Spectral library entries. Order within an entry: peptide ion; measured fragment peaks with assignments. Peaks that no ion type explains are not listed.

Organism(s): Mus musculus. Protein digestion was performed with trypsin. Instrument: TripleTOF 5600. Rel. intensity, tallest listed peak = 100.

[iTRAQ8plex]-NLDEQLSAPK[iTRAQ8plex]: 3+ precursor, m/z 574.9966
548.368=100 (y(2)+)
647.364=54 (b(3)+)
904.470=51 (b(5)+)
419.253=40 (b(1)+)
451.316=39 (y(1)+)
776.411=37 (b(4)+)
532.339=27 (b(2)+)
305.210=17 (tag ion)
630.340=15 (b(3)-NH3+)
706.437=14 (y(4)+)
504.345=10 (a(2)+)
1086.563=8 (b(7)-H2O+)
619.401=7 (y(3)+)
886.447=5 (b(5)-H2O+)
1017.541=5 (b(6)+)
876.469=4 (a(5)+)
Confidence: 99%

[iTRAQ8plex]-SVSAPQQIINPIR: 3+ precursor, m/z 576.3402
612.383=100 (y(5)+)
175.118=94 (y(1)+)
649.380=87 (b(4)+)
560.337=58 (b(3)-H2O+)
578.343=55 (b(3)+)
853.533=47 (y(7)+)
392.242=47 (b(1)+)
725.462=45 (y(6)+)
368.232=34 (y(3)-NH3+)
491.310=33 (b(2)+)
499.298=30 (y(4)+)
354.176=28 (int. PQQ)
158.094=26 (y(1)-NH3+)
385.256=25 (y(3)+)
981.579=24 (y(8)+)
631.374=24 (b(4)-H2O+)
271.174=22 (y(2)-NH3+)
482.272=21 (y(4)-NH3+)
305.212=19 (tag ion)
473.302=18 (b(2)-H2O+)
964.555=17 (y(8)-NH3+)
288.204=17 (y(2)+)
836.498=15 (y(7)-NH3+)
325.186=10 (int. INP)
550.344=10 (a(3)+)
874.505=10 (b(6)+)
1078.618=9 (y(9)+)
Confidence: 99%